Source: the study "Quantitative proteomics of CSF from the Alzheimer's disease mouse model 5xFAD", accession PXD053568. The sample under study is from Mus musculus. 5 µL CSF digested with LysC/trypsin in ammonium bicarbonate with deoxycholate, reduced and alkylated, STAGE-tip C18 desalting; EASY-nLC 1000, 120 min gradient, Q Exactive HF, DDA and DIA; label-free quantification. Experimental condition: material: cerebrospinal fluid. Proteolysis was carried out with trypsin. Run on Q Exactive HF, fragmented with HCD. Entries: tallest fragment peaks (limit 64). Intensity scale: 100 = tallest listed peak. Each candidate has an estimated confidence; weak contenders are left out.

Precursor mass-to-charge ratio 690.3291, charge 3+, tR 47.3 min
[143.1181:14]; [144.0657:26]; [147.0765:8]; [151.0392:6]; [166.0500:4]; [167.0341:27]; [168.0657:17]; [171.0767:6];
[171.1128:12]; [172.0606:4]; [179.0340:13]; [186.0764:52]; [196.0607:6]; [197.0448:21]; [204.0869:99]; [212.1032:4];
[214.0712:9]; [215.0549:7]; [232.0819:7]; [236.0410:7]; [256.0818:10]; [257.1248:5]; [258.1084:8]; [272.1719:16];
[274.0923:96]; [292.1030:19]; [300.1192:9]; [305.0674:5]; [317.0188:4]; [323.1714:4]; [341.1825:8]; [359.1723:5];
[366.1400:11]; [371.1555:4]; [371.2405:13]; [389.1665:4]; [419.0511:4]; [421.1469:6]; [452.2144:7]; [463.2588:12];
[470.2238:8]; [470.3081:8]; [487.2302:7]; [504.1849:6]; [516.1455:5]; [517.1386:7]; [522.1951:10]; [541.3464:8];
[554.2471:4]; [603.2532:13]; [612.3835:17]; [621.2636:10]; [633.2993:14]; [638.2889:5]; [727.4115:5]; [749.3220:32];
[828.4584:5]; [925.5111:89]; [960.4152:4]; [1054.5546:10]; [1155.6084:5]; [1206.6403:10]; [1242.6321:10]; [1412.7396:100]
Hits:
1. AVSTEPTDAAVVPR and O-linked sugar of composition HexNAc1Hex1NeuAc1 (+656.228 Da), position not fixed by the fragments | 0.90
Precursor neutral mass: 2067.965 Da
Marked peaks:
[143.1181:14] [a2]; [144.0657:26] [HexNAc fragment]; [147.0765:8] [unassigned]; [151.0392:6] [unassigned]; [166.0500:4] [unassigned]; [167.0341:27] [unassigned]; [168.0657:17] [HexNAc-2H2O]; [171.0767:6] [unassigned];
[171.1128:12] [b2]; [172.0606:4] [unassigned]; [179.0340:13] [unassigned]; [186.0764:52] [HexNAc-H2O]; [196.0607:6] [unassigned]; [197.0448:21] [unassigned]; [204.0869:99] [HexNAc]; [212.1032:4] [unassigned];
[214.0712:9] [unassigned]; [215.0549:7] [unassigned]; [232.0819:7] [unassigned]; [236.0410:7] [unassigned]; [256.0818:10] [unassigned]; [257.1248:5] [unassigned]; [258.1084:8] [internal DAA]; [272.1719:16] [y2];
[274.0923:96] [NeuAc-H2O]; [292.1030:19] [NeuAc]; [300.1192:9] [unassigned]; [305.0674:5] [unassigned]; [317.0188:4] [unassigned]; [323.1714:4] [unassigned]; [341.1825:8] [b4-H2O]; [359.1723:5] [unassigned];
[366.1400:11] [HexHexNAc]; [371.1555:4] [unassigned]; [371.2405:13] [y3]; [389.1665:4] [unassigned]; [419.0511:4] [unassigned]; [421.1469:6] [unassigned]; [452.2144:7] [unassigned]; [463.2588:12] [y9^2];
[470.2238:8] [b5-H2O]; [470.3081:8] [y4]; [487.2302:7] [unassigned]; [504.1849:6] [unassigned]; [516.1455:5] [unassigned]; [517.1386:7] [unassigned]; [522.1951:10] [unassigned]; [541.3464:8] [y5];
[554.2471:4] [unassigned]; [603.2532:13] [unassigned]; [612.3835:17] [y6]; [621.2636:10] [unassigned]; [633.2993:14] [unassigned]; [638.2889:5] [unassigned]; [727.4115:5] [y7]; [749.3220:32] [unassigned];
[828.4584:5] [y8]; [925.5111:89] [y9]; [960.4152:4] [unassigned]; [1054.5546:10] [y10]; [1155.6084:5] [y11]; [1206.6403:10] [unassigned]; [1242.6321:10] [y12]; [1412.7396:100] [Y0]